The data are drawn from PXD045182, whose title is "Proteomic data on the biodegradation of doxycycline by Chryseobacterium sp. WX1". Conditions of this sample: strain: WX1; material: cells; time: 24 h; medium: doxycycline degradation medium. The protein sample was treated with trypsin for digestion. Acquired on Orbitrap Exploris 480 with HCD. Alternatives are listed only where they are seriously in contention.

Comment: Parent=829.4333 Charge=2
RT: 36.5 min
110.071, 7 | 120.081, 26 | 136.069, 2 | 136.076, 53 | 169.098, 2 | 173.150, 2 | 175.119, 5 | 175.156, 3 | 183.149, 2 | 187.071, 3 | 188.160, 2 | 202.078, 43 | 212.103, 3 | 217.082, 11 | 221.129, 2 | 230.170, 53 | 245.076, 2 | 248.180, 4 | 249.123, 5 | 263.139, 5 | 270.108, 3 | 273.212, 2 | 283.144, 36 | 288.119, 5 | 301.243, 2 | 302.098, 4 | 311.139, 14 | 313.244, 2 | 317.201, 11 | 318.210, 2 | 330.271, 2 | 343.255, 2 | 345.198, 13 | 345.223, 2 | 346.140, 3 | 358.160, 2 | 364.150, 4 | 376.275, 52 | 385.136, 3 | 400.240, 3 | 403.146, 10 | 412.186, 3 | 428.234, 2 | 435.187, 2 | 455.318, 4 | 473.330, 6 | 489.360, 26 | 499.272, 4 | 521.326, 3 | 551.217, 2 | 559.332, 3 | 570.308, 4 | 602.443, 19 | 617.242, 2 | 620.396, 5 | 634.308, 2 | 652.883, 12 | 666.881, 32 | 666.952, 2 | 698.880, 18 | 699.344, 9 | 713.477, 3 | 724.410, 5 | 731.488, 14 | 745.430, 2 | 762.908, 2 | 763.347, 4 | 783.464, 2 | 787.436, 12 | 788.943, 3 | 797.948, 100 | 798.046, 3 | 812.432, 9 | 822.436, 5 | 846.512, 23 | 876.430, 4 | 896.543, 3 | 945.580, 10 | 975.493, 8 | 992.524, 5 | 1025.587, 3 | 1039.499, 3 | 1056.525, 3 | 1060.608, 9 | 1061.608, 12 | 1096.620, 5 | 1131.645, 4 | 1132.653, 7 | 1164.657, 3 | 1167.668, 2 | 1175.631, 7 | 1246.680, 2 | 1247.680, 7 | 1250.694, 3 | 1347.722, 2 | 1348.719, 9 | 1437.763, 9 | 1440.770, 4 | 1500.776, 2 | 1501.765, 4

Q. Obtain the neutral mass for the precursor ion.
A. That works out to 1656.852 Da: (m/z − 1.00728) × 2.

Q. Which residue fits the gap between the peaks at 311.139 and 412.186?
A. The gap comes to 101.047. The residue that fits is threonine (T), residue mass 101.048.

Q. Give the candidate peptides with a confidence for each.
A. YFTDADVDELIK[TMT6plex] [very high]

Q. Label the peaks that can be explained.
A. 376.275 y1, 489.360 y2, 602.443 y3, 731.488 y4, 846.512 y5, 945.580 y6, 1060.608 y7, 1131.645 y8, 1246.680 y9, 1347.722 y10, 311.139 b2, 412.186 b3, 713.477 y4-H2O, 283.144 a2, 270.108 internal TDA-H2O, 288.119 internal TDA, 302.098 internal DAD, 346.140 internal FTD-H2O, 358.160 internal DEL, 364.150 internal FTD, 403.146 internal TDAD, 435.187 internal FTDA, 120.081 immonium F, 136.076 immonium Y, 230.170 tag ion